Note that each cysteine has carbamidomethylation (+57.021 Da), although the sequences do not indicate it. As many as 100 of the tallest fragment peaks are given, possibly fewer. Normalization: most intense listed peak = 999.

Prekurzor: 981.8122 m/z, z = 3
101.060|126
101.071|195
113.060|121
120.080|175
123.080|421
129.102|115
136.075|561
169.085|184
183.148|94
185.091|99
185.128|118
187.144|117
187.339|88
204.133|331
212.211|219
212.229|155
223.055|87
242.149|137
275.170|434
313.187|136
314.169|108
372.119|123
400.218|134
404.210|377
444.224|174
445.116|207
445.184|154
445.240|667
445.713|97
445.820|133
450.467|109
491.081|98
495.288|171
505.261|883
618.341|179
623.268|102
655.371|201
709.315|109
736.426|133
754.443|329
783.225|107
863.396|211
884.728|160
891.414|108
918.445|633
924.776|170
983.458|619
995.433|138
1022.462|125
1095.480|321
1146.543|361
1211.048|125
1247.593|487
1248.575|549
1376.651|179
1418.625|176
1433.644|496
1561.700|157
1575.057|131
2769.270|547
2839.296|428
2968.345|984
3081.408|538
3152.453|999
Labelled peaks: 101.071 [immonium Q], 120.080 [immonium F], 129.102 [y1-H2O], 136.075 [immonium Y], 185.128 [b2], 204.133 [y2], 242.149 [int(AAV)], 275.170 [y3], 313.187 [b3], 400.218 [b4], 404.210 [y4], 495.288 [b5-H2O], 505.261 [y5], 618.341 [y6], 655.371 [b7], 736.426 [b8-H2O], 754.443 [b8], 891.414 [y17²⁺], 918.445 [y9], 1095.480 [y21²⁺], 1146.543 [y11], 1247.593 [y12], 1376.651 [y13], 1433.644 [y14], 1561.700 [y15]
Best match: ALQSLAAVFSSSGYQGETDLNDAITEAGK
Match confidence: 99%
Elemental formula: C126H199N33O48 | Precursor mass error: +0.1 ppm | Explained intensity: 43% | Cleavages seen: 17 of 28 | From protein: Sorting nexin-9 (Snx9, Q91VH2) | Residues: 441-469 | Taxon: Mus musculus

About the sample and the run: The study covers Homo sapiens and Mus musculus. Sample details: method: HCD, Orbitrap MS/MS peak list (MaxQuant). Proteolysis: trypsin. Fragment m/z values are singly charged equivalents where a charge could be assigned, and as recorded otherwise.